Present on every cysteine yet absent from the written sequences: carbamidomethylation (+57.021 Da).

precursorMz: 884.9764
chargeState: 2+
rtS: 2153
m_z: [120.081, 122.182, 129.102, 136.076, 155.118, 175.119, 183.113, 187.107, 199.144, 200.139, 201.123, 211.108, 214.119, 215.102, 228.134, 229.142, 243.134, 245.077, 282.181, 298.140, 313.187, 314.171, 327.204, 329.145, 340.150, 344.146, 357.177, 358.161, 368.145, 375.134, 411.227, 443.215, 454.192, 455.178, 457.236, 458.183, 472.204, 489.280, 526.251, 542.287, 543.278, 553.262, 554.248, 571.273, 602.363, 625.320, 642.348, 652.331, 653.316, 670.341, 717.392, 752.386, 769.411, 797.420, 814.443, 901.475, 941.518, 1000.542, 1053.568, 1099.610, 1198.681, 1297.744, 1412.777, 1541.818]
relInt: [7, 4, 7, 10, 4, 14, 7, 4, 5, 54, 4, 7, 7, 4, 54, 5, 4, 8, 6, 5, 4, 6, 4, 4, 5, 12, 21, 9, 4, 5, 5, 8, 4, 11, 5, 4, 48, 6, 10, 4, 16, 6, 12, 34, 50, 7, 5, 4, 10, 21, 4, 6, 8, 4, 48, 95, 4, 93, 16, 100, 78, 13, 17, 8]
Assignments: y1 (175.119), y5 (489.280), y6 (602.363), y7 (717.392), y8 (814.443), y9 (901.475), y10 (1000.542), y11 (1099.610), y12 (1198.681), y13 (1297.744), y14 (1412.777), y15 (1541.818), b2 (228.134), b3 (357.177), b4 (472.204), b5 (571.273), b6 (670.341), b7 (769.411), y8-NH3 (797.420), b2-NH3 (211.108), b3-NH3 (340.150), b4-H2O (454.192), b4-NH3 (455.178), b5-H2O (553.262), b5-NH3 (554.248), b6-H2O (652.331), b6-NH3 (653.316), b7-NH3 (752.386), a2 (200.139), a5 (543.278), a6 (642.348), internal VT-H2O (183.113), internal VS (187.107), internal VV (199.144), internal VT (201.123), internal GGV (214.119), internal DV (215.102), internal LE (243.134), internal ED (245.077), internal DVV (314.171), internal LGGV (327.204), internal EDV (344.146), internal LED (358.161), internal EDVV (443.215)
Peptide call: NLEDVVVVSPDLGGVTR
ID confidence: very strong, 99%
Close rivals: none found
Mods: none | Monoisotopic mass: 1767.9367 Da | Mass error: +0.9 ppm | Explained intensity: 89% | Bond coverage: 12 of 16 | Measured neutral mass: 1767.938 Da | Order not fixed by the main ion series: N1-L2, G13-T16

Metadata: Peptides were generated by digestion with trypsin. Precursors were fragmented using HCD; instrument: Q Exactive HF.